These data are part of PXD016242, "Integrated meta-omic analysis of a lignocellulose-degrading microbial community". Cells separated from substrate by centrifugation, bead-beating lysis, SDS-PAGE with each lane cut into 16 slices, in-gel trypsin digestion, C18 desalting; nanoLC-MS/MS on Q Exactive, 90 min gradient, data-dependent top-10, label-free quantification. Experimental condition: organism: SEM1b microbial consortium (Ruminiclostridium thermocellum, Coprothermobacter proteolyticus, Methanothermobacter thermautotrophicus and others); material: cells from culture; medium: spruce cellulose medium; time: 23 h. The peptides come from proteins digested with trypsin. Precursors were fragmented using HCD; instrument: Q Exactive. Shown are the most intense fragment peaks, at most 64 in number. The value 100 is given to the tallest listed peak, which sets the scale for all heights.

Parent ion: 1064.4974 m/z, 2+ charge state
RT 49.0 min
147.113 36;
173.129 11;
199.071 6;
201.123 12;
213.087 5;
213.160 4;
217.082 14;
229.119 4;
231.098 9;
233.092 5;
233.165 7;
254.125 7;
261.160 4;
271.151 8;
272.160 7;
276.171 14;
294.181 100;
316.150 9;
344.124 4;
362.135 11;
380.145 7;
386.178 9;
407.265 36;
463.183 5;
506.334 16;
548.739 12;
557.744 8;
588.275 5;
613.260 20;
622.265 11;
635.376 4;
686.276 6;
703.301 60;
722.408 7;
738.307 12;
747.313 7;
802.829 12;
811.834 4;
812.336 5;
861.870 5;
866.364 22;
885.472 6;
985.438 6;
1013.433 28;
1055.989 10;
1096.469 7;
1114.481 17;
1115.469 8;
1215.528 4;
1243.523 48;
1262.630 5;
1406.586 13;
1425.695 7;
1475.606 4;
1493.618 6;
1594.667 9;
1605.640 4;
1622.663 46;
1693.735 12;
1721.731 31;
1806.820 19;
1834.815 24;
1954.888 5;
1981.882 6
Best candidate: NRDTTDYFTEYSEVIFK
Assignment confidence: 0.99
Formula: C96H138N22O33; Share of listed intensity explained: 94%; Backbone bonds with an ion: 14 of 16; From protein: Beta-glucosidase A (bglA, P26208); Protein's organism: Acetivibrio thermocellus; Observed mass: 2126.980 Da
Annotated peaks:
y1	147.11
internal-DT-H2O	199.07
internal-EV-CO	201.12
internal-TE-H2O	213.09
internal-VI	213.16
internal-DT	217.08
internal-EV	229.12
internal-TE	231.10
internal-IF-CO	233.17
b2-NH3	254.13
internal-IF	261.16
b2	271.15
y2-H2O	276.17
y2	294.18
internal-SEV	316.15
internal-TDY-H2O	362.14
internal-TDY	380.15
b3	386.18
y3	407.27
y4	506.33
b9-H2O(2+)	548.74
b9(2+)	557.74
b5	588.28
b10-H2O(2+)	613.26
b10(2+)	622.27
y5	635.38
b6-NH3	686.28
b6	703.30
y6	722.41
b12-H2O(2+)	738.31
b12(2+)	747.31
b13-H2O(2+)	802.83
b13(2+)	811.83
b13(2+) isotope	812.34
b7	866.36
y7	885.47
a8	985.44
b8	1013.43
precursor-NH3(2+)	1055.99
b9-H2O	1096.47
b9	1114.48
a10	1215.53
b10	1243.52
y10	1262.63
b11	1406.59
y11	1425.70
b12-H2O	1475.61
b12	1493.62
a13	1594.67
b13-NH3	1605.64
b13	1622.66
a14	1693.74
b14	1721.73
a15	1806.82
b15	1834.82
b16	1981.88